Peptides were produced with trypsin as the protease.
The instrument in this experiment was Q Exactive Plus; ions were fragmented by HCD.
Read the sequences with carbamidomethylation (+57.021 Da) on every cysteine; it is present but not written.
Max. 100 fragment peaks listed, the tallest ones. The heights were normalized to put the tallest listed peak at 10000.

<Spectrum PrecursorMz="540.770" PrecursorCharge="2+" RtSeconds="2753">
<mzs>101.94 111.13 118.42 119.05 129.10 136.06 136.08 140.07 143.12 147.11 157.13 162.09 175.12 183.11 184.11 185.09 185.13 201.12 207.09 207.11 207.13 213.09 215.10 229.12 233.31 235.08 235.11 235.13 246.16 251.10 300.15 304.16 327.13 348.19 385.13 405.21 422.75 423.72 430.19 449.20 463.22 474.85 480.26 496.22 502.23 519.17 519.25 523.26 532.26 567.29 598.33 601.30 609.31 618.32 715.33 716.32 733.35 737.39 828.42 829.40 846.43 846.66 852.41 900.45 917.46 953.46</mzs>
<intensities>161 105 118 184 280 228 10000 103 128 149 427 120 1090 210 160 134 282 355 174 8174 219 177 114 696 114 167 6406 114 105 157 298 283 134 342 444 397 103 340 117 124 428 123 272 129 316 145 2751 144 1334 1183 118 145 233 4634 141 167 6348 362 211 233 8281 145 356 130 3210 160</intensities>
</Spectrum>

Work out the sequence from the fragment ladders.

The precursor m/z of 540.770 at charge 2+ translates to a neutral mass of 1079.525 Da.

y ions, from the C-terminus, starting at water plus a proton (19.018):
y1 175.12: +156.10 = R
y2 304.16: +129.04 = E
y3 405.21: +101.05 = T
y4 519.25: +114.04 = N
y5 618.32: +99.07 = V
y6 733.35: +115.03 = D
y7 846.43: +113.08 = L/I
y8 917.46: +71.03 = A
From the last y ion to the intact peptide (MH+): 163.07 = Y

b series read N-terminus first; origin at a proton (1.007):
b2 235.11: +234.10 = a gap (could be A + Y, or F + S, or H + P, in either order)
b3 348.19: +113.08 = L/I
b4 463.22: +115.03 = D

The assignment is YALDVNTER, and calculation gives its mass as 1079.525 Da. Note that the steps do not separate L from I.

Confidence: confident
Peak assignments: Y immonium at 136.08 | int. AL-28 at 157.13 | y1 at 175.12 | int. AL at 185.13 | int. LD-28 at 201.12 | a2 at 207.11 | int. DV at 215.10 | int. LD at 229.12 | b2 at 235.11 | int. ALD at 300.15 | y2 at 304.16 | b3 at 348.19 | y3 at 405.21 | y7^2 at 423.72 | int. DVNT at 430.19 | b4 at 463.22 | y4-17 at 502.23 | y4 at 519.25 | precursor-17^2 at 532.26 | y5-17 at 601.30 | y5 at 618.32 | y6-18 at 715.33 | y6-17 at 716.32 | y6 at 733.35 | y7-18 at 828.42 | y7-17 at 829.40 | y7 at 846.43 | y8-17 at 900.45 | y8 at 917.46
Likely also present: QTDGLSGFTR, 2+, precursor 541.27. Ions: y4 at 480.26 | y5 at 567.29 | y7 at 737.39 | y8 at 852.41